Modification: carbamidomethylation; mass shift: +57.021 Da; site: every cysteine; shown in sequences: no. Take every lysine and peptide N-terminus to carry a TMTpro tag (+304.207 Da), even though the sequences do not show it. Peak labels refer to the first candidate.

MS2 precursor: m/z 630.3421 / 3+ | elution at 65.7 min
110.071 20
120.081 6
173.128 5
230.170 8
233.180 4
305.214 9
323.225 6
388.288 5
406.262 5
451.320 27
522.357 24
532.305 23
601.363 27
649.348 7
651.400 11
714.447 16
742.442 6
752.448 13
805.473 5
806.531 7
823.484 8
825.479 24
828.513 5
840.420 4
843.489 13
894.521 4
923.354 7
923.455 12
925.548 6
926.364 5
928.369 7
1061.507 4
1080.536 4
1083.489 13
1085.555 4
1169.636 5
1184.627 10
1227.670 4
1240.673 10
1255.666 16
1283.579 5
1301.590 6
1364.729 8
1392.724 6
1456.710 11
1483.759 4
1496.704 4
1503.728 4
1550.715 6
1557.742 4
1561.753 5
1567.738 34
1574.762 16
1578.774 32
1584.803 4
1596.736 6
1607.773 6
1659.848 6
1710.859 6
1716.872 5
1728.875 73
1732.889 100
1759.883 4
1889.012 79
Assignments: {"intact tag": 305.214, "b1": 406.262, "y1": 451.320, "b4": 649.348, "y4": 806.531, "b8": 1083.489, "y7": 1169.636, "y8": 1240.673, "y11": 1483.759, "p": 1889.012}
Likeliest peptide: TGGEAPEDLLEK, carrying a sodium ion in place of a proton (+21.982 Da) at an undetermined site
Est. probability: 40%
Competing matches: none

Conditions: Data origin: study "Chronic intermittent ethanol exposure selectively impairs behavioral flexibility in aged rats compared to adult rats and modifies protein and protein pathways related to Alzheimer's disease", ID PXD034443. The sample was sourced from Rattus norvegicus. Recorded for this sample: material: hippocampus; time: young adult (8 weeks old at start); tmt mix: ethanol gavage and water gavage rats; fraction: 14. For digestion, trypsin was used. Data were collected on Q Exactive HF.